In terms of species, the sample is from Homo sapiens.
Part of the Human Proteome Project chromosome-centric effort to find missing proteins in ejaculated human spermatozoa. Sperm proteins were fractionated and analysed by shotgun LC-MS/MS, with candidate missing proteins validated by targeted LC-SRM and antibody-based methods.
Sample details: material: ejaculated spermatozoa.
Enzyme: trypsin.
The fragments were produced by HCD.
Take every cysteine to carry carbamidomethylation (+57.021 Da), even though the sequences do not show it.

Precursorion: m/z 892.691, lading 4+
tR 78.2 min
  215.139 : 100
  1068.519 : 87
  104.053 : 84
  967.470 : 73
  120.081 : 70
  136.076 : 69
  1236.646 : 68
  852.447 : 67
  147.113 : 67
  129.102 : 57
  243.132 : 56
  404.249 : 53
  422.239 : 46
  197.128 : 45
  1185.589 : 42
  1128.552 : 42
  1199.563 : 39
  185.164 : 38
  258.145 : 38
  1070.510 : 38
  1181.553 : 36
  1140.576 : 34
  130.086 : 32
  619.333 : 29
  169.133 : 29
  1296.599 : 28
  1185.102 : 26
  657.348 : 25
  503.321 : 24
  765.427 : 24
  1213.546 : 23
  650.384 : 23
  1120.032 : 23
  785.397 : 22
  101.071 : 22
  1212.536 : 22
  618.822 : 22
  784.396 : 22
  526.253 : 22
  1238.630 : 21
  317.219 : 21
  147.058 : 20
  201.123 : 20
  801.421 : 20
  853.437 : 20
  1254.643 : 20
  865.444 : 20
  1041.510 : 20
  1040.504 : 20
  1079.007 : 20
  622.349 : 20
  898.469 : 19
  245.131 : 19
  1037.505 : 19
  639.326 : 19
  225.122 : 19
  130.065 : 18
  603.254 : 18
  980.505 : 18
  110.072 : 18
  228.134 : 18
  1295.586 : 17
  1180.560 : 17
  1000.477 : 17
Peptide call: EIVSDLIDSCM(ox)KNLHNITGVLMTDSDFVSAVK - 0.90
Modifications: oxidation on M11; Elemental formula: C152H251N39O53S3; Monoisotopic mass: 3566.7307 Da; Share of listed intensity explained: 60%; Bond coverage: 15 of 31; Source protein: A-kinase anchor protein 4 (AKAP4, Q5JQC9); Location: 377-408; Species: Homo sapiens; Neutral mass: 3566.735 Da; Residues whose order the peaks leave open: E1-I2, V3-L6, I7-I17, T18-G19, A30-V31
Annotated peaks: 104.053 -> immonium M, 110.072 -> immonium H, 120.081 -> immonium F, 129.102 -> y1-H2O, 130.086 -> y1-NH3, 147.113 -> y1, 215.139 -> a2, 225.122 -> b2-H2O, 228.134 -> internal-NL, 243.132 -> b2, 245.131 -> internal-LM, 258.145 -> internal-TGV, 317.219 -> y3, 404.249 -> y4, 503.321 -> y5, 526.253 -> b5-H2O, 639.326 -> b6-H2O, 650.384 -> y6, 657.348 -> b6, 765.427 -> y7, 785.397 -> y15²⁺, 852.447 -> y8, 967.470 -> y9, 1041.510 -> b18-H2O²⁺, 1068.519 -> y10, 1070.510 -> b19-NH3²⁺, 1079.007 -> b19²⁺, 1120.032 -> b20-NH3²⁺, 1128.552 -> b20²⁺, 1181.553 -> y11-H2O, 1185.102 -> b21²⁺, 1199.563 -> y11